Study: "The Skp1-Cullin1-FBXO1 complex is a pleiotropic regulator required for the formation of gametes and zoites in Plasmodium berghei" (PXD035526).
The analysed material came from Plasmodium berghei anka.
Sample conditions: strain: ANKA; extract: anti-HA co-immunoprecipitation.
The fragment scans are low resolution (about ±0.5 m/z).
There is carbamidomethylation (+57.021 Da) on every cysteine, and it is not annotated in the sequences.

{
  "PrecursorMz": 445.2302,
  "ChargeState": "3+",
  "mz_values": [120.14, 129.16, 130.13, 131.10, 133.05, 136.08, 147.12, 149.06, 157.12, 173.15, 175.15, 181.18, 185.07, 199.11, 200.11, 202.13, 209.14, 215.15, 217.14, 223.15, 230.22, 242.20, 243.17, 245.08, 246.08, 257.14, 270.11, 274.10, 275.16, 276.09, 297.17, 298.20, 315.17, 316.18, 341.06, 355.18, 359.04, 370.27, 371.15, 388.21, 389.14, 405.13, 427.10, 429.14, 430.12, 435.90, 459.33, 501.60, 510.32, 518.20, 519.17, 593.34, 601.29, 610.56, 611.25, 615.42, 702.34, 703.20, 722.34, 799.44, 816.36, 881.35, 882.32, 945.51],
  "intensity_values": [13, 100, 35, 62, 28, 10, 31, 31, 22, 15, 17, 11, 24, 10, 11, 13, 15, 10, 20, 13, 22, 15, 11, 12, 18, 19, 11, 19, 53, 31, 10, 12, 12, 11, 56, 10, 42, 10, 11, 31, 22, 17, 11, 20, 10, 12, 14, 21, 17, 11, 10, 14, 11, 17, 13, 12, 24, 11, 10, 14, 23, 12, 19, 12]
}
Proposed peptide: LCDENSNIIKK [99%]
Molecular formula: C55H96N16O20S
Error: -1.5 ppm
Matched intensity: 31%
Backbone bonds with an ion: 9 of 10
What each peak is: 129.16 y1-H2O; 147.12 y1; 246.08 a2; 257.14 y2-H2O; 274.10 b2; 275.16 y2; 370.27 y3-H2O; 371.15 b3-H2O or y3-NH3; 388.21 y3; 518.20 b4; 611.25 y10^2; 615.42 y5; 702.34 y6; 703.20 y6 isotope; 799.44 y7-NH3; 945.51 y8